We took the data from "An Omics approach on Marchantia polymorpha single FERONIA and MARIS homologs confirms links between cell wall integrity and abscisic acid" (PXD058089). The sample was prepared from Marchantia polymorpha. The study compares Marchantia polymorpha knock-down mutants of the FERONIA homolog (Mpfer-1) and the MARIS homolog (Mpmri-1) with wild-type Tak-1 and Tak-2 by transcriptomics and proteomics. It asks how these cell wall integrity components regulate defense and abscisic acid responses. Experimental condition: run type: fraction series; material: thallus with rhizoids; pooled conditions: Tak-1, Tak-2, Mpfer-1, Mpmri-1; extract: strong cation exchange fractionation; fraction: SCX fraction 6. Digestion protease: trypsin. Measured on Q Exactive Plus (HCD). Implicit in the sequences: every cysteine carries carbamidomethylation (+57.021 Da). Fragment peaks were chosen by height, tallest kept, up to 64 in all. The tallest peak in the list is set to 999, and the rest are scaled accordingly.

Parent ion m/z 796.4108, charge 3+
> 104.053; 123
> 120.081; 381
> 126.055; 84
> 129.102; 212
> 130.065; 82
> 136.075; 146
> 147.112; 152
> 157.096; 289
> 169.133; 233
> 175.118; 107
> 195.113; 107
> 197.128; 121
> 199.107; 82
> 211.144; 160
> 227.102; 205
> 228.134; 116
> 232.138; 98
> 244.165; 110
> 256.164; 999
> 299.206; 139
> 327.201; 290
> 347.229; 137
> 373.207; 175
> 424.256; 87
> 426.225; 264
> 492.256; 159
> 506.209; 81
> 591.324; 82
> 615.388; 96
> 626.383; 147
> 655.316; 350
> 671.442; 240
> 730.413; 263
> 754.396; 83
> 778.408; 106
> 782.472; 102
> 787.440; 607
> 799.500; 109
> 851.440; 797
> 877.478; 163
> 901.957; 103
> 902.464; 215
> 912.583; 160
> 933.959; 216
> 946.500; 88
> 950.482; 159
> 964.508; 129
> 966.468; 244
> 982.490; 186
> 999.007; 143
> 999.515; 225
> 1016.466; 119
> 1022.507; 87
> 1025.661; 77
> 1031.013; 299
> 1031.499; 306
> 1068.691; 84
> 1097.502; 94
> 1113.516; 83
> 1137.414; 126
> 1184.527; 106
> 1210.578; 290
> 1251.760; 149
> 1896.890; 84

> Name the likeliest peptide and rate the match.
GVVAPPPPLLDFSMDPVYLM(ox)GR
Confidence: 99%

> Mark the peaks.
175.118: y(1)
232.138: y(2)
492.256: y(4)
655.316: y(5)
754.396: y(6)
851.440: y(7)
426.225: y(7)^2+
966.468: y(8)
1097.502: y(9)
1184.527: y(10)
933.959: y(16)^2+
982.490: y(17)^2+
1031.013: y(18)^2+
157.096: b(2)
256.164: b(3)
327.201: b(4)
424.256: b(5)
591.324: y(5)-CH4SO
787.440: y(7)-CH4SO
902.464: y(8)-CH4SO
901.957: y(16)-CH4SO^2+
950.482: y(17)-CH4SO^2+
999.007: y(18)-CH4SO^2+
1022.507: y(18)-NH3^2+
129.102: a(2)
299.206: a(4)
169.133: internal PV-CO
195.113: internal PP
197.128: internal PV
211.144: internal PL
104.053: imm M
120.081: imm F
136.075: imm Y
999.515: y(18)-CH4SO^2+ 13C

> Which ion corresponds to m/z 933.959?
That peak, m/z 933.959, is y(16)^2+: the last 16 residues (PPLLDFSMDPVYLMGR), charge 2+.

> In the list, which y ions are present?
y1, y2, y4, y5, y6, y7, y8, y9, y10, y16, y17 and y18.

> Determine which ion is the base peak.
The ion b(3) accounts for m/z 256.164: the first 3 residues (GVV), charge 1+.

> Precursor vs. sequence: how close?
Error in ppm: +1.7 (calculated m/z 796.4094).